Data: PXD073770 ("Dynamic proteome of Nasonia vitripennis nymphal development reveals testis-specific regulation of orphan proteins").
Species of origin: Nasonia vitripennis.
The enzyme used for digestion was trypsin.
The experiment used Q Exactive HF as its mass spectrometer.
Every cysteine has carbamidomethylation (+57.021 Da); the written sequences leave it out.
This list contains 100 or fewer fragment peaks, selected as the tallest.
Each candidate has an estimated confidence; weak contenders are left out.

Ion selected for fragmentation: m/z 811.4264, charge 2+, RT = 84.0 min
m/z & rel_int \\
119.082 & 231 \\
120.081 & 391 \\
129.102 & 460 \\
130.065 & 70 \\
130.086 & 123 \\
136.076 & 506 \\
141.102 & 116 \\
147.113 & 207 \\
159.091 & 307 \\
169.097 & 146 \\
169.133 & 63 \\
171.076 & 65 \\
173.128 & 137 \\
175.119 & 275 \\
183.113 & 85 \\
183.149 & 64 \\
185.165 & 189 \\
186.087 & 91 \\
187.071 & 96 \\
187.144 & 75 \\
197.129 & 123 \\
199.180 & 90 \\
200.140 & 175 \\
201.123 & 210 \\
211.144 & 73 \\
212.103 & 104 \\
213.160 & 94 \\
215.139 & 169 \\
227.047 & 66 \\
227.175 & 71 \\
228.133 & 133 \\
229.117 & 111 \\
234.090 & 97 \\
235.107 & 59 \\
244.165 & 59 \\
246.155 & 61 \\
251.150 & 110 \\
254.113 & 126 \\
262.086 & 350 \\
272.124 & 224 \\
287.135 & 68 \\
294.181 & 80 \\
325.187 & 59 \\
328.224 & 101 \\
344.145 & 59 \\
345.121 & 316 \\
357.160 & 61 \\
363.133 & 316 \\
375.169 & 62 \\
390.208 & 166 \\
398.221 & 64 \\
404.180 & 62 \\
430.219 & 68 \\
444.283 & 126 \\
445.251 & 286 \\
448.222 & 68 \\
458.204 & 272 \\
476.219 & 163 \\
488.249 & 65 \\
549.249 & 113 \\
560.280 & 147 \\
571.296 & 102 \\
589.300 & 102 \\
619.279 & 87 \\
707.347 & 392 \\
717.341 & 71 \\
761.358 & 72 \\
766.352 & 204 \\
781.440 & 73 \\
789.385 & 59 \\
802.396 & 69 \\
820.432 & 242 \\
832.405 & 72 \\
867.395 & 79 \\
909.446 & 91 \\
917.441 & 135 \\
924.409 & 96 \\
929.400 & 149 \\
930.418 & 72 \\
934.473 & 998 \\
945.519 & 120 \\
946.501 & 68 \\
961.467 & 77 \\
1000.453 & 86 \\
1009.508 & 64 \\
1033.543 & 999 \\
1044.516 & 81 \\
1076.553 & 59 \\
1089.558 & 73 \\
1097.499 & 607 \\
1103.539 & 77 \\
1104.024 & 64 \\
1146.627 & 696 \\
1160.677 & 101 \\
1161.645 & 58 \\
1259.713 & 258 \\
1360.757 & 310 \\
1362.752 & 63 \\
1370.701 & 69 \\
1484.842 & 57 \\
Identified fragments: 175.119 y_1 | 246.155 y_2 | 445.251 y_4 | 560.280 y_5 | 707.347 y_6 | 820.432 y_7 | 934.473 y_8 | 1033.543 y_9 | 1146.627 y_10 | 1259.713 y_11 | 1360.757 y_12 | 262.086 b_2 | 363.133 b_3 | 476.219 b_4 | 589.300 b_5 | 917.441 y_8-17 | 345.121 b_3-18 | 458.204 b_4-18 | 571.296 b_5-18 | 234.090 a_2 | 448.222 a_4 | 185.165 int(LV-28) | 187.144 int(TL-28) | 197.129 int(TL-18) | 199.180 int(LL-28) | 200.140 int(NL-28) | 213.160 int(LV) | 215.139 int(TL) | 227.175 int(LL) | 228.133 int(NL) | 328.224 int(TLL) | 357.160 int(CTL-18) | 375.169 int(CTL) | 120.081 imm(F)
Candidate: TCTLLVNLFDQAAR
Probability correct: 90%
PTMs: only the fixed ones
Molecular formula: C70H116N20O22S
Mass error: +5.5 ppm
Matched intensity: 52%
From protein: Importin N-terminal domain-containing protein (100122978, A0A7M7M790)
Protein positions: 461-474
Taxon: Nasonia vitripennis